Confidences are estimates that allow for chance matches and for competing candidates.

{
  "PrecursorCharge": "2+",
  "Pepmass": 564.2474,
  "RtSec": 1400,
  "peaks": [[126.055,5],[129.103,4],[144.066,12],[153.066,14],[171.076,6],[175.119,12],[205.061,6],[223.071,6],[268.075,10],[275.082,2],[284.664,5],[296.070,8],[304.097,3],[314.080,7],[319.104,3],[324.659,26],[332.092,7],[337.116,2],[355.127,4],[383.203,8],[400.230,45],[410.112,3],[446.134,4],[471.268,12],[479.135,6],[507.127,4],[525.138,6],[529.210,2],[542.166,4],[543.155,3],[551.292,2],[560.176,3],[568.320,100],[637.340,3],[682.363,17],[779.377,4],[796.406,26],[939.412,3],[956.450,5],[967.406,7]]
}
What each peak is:
y1	175.119
y3	400.230
y4	471.268
y5	568.320
y5^2+	284.664
y6	682.363
y7	796.406
b2	332.092
b3	446.134
b4	560.176
y3-NH3	383.203
y5-NH3	551.292
y7-NH3	779.377
y8-NH3	939.412
b2-H2O	314.080
b4-H2O	542.166
b4-NH3	543.155
a1	144.066
a2	304.097
internal C(cam)N	275.082
Leading candidate: (ac)-EC(cam)NNPAPQR (almost certain)
Modifications: acetylation on the N-terminus and carbamidomethylation on C2; Formula: C44H70N16O17S; Matched intensity: 68%; Bond coverage: 6 of 8; Order taken from the database: E1-C2, P7-Q8

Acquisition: The sample was sourced from Homo sapiens. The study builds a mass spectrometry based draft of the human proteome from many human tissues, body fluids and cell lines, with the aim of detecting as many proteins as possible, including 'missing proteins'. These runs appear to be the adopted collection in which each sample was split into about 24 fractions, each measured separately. Digestion: trypsin. The data were collected using HCD fragmentation.